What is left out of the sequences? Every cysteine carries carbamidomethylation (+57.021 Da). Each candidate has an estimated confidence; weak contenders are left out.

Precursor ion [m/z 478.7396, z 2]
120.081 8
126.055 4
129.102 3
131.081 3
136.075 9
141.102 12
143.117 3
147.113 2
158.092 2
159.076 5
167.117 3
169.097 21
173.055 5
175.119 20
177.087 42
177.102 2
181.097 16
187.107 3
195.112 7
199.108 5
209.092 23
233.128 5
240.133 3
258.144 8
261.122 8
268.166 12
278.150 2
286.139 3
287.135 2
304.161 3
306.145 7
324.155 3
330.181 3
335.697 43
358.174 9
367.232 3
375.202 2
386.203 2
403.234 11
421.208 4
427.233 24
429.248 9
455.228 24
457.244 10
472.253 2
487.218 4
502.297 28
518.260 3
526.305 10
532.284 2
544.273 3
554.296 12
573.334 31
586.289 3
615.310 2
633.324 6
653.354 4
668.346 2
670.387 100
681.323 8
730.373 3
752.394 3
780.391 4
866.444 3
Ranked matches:
1) EPPPPYVSA 0.99
Modifications: none; Chemical formula: C45H65N9O14; Calculated mass: 955.4651 Da; Error: -0.5 ppm; Matched intensity: 30%; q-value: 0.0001; Source protein: Lysosomal-associated transmembrane protein 4B (LAPTM4B, Q86VI4); Species: Homo sapiens; Order taken from the database: E1-P2, S8-A9
Ions assigned: 136.075 imm Y, 159.076 y2-H2O, 177.087 y2, 199.108 a2, 209.092 b2-H2O, 258.144 y3-H2O, 306.145 b3-H2O, 324.155 b3, 358.174 internal PPY, 421.208 b4, 455.228 internal PPPY, 457.244 internal PPYV, 518.260 b5, 544.273 internal PPYVS, 554.296 internal PPPYV, 615.310 y6-H2O, 633.324 y6, 681.323 b6, 730.373 y7, 752.394 a7, 780.391 b7
Likely also present: DGIPAVVER [z=2] - 173.055 b2, 175.119 y1, 286.139 b3, 304.161 y2, 502.297 y4, 573.334 y5, 670.387 y6

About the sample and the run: Species sampled: Homo sapiens. Affinity purification–mass spectrometry map of protein interactors for about 400 human solute carrier transporters, each expressed as a doxycycline-inducible strep-HA-tagged bait in HEK 293 cells. This subset holds two biological replicate pulldowns of a single bait, SLC15A3. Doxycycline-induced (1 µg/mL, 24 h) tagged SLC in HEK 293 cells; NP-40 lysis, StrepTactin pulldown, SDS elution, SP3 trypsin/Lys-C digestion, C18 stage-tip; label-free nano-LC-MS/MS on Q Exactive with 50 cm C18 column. Experimental condition: strain: HEK 293 Jump In T-REx; material: cells; genotype: overexpression of strep-HA-tagged SLC15A3; treatment: doxycycline induction; dose: 1 µg/mL doxycycline; time: 24 h induction; medium: high-glucose DMEM with 10% FBS; extract: StrepTactin affinity purification. The proteins had been digested by trypsin. Fragment spectra were generated by HCD and measured on Q Exactive.